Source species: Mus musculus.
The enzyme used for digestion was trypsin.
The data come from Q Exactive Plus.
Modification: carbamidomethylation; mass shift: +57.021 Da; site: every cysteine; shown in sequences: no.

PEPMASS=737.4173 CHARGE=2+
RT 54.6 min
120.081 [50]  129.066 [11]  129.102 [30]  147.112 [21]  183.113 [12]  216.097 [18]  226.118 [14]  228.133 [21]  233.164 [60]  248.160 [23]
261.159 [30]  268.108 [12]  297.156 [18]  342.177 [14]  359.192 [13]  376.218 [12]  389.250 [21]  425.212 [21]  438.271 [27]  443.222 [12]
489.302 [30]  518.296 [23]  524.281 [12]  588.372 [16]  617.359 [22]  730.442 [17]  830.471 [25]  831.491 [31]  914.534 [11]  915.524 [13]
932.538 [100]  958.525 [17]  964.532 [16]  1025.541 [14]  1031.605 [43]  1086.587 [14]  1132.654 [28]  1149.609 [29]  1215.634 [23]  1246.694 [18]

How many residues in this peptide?
Residues: 14.

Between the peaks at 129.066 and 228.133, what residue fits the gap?
The gap is 99.067, which matches valine (V), residue mass 99.068.

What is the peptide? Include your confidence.
AGVNTVTTLVENKK, 0.99

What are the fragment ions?
932.538 = y8; 1031.605 = y9; 831.491 = y7; 129.102 = y1-H2O; 1132.654 = y10; 518.296 = y4; 617.359 = y5; 147.112 = y1; 389.250 = y3; 425.212 = b5-H2O; 228.133 = b3; 216.097 = internal NT; 1246.694 = y11; 730.442 = y6; 342.177 = b4; 524.281 = b6-H2O; 443.222 = b5; 914.534 = y8-H2O; 129.066 = b2
Likely interfering peptide: FLEQQNQVLQTK (2+, m/z 738.40): 248.160 = y2; 261.159 = b2; 376.218 = y3; 489.302 = y4; 588.372 = y5; 830.471 = y7; 958.525 = y8; 1086.587 = y9; 1215.634 = y10